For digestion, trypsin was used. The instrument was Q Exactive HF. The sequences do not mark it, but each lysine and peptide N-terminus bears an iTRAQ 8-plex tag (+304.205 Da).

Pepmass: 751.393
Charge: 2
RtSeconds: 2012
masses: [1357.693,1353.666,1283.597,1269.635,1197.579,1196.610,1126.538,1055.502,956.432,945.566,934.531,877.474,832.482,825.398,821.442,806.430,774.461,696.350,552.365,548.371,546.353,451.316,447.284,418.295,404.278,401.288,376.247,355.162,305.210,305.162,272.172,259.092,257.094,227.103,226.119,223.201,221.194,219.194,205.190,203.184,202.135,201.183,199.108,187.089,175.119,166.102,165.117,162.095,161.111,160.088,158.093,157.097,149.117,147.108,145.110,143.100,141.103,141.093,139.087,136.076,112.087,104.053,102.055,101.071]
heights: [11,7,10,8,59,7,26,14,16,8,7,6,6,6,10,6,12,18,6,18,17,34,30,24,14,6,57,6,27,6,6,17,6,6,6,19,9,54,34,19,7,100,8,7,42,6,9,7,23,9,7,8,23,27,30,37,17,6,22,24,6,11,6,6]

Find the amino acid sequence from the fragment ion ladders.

Precursor m/z 751.393 at 2+ works out to 1500.771 Da neutral mass.

With water plus a proton (19.018) as the starting point, the y ladder from the C-terminus reads:
y1 175.119: +156.101 = R
y? 696.350: +521.231 = a gap (residues unknown)
y? 825.398: +129.048 = E
y? 956.432: +131.034 = M
y? 1055.502: +99.070 = V
y? 1126.538: +71.036 = A
From the final y ion to the whole peptide (MH+): 375.24 = A with the terminal +304.21

b ladder, starting at 1.007 for a proton, read from the N-terminus:
b1 376.247: +375.240 = A with the terminal +304.21
b2 447.284: +71.037 = A
b3 546.353: +99.069 = V
b5 806.430: +260.077 = a gap that could be E + M
b6 877.474: +71.044 = A

Across the two ladders, b 877.474 to the complement of y 175.119: 450.19 = a gap (residues unknown)

From these steps alone: AAVMEA[gap 450.19]R.

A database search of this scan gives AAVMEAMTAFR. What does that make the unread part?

MTAF weighs 450.194, for the gap of 450.19.
The whole peptide comes to 1500.774 Da, against 1500.771 measured.

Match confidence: near certain
Assigned peaks: b1 = 376.25; y1 = 175.12; b2 = 447.28; tag ion = 305.21; y10 = 1126.54; y6 = 696.35; b3 = 546.35; y8 = 956.43; y9 = 1055.50; imm. M = 104.05; y1-NH3 = 158.09; b5 = 806.43; b6 = 877.47; y7 = 825.40; imm. R-NH3 = 112.09; y2-NH3 = 305.16; imm. E = 102.06